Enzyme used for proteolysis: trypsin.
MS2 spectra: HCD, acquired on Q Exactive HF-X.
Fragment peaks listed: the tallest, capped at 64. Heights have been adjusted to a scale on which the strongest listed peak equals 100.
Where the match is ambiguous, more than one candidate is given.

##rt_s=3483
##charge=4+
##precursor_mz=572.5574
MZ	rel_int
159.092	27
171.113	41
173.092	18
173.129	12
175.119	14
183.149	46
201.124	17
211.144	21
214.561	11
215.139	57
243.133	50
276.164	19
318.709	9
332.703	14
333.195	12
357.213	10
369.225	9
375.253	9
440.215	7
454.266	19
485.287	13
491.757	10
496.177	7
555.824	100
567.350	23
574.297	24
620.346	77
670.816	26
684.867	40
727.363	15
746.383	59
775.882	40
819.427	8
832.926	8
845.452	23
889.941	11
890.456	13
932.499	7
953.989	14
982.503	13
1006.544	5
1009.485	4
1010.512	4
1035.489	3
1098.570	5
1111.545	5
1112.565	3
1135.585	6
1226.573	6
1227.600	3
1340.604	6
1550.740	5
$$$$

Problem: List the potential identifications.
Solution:
* VAPLKDLPINDEHVTAGPSWK, near certain

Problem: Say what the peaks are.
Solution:
W immonium: 159.092
b(2)+: 171.113
y(2)+: 333.195
int LKD: 357.213
b(7)++: 369.225
int PIND: 440.215
int PLKD: 454.266
y(9)++: 491.757
int NDEH: 496.177
int PLKDL: 567.350
y(5)+: 574.297
y(12)++: 670.816
y(13)++: 727.363
y(7)+: 746.383
y(14)++: 775.882
y(8)+: 845.452
y(16)++: 889.941
y(17)++: 953.989
y(9)+: 982.503
y(18)++: 1010.512
y(10)+: 1111.545
y(11)+: 1226.573
y(12)+: 1340.604
y(14)+: 1550.740

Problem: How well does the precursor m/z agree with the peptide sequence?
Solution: The expected m/z is 572.5575, making the error -0.1 ppm.

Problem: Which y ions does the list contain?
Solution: y2, y5, y7, y8, y9, y10, y11, y12, y13, y14, y16, y17 and y18.